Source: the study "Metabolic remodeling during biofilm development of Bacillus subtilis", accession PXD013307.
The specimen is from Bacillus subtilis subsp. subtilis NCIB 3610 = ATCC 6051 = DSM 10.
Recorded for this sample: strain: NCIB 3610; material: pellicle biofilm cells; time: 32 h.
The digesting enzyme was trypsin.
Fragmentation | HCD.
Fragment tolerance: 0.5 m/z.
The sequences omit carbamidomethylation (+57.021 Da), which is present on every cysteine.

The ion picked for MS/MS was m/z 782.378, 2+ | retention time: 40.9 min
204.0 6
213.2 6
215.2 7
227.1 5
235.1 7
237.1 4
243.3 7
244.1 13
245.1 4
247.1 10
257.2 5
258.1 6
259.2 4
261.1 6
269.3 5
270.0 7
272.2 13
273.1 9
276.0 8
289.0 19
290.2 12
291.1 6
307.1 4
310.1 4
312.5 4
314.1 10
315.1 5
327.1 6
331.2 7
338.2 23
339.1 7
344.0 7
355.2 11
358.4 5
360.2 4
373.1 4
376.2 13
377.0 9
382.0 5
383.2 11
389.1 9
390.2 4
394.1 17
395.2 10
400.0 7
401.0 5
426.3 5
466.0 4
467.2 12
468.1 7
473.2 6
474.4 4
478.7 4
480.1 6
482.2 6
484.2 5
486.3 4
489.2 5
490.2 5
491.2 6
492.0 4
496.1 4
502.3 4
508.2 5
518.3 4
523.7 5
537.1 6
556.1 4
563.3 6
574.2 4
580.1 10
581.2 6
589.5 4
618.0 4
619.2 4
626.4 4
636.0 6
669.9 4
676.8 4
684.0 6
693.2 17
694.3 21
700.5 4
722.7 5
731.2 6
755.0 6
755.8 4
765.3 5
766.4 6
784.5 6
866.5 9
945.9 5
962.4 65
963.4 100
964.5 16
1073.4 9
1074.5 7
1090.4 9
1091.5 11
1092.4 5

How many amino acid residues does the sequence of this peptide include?
Peptide length = 13 residues.

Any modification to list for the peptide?
No, none to report.

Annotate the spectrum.
  338.2 y2 +YR
  467.2 y3 +E
  580.1 y4 +L
  693.2 y5 +I
  962.4 y8 +PGD
  1090.4 y9 +Q
  314.1 b3 +ALE
  1073.4 y9-NH3
  574.2 a5
  1074.5 y9-NH3 iso1

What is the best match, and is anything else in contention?
ALECQPGDILEYR
Estimated probability: 99%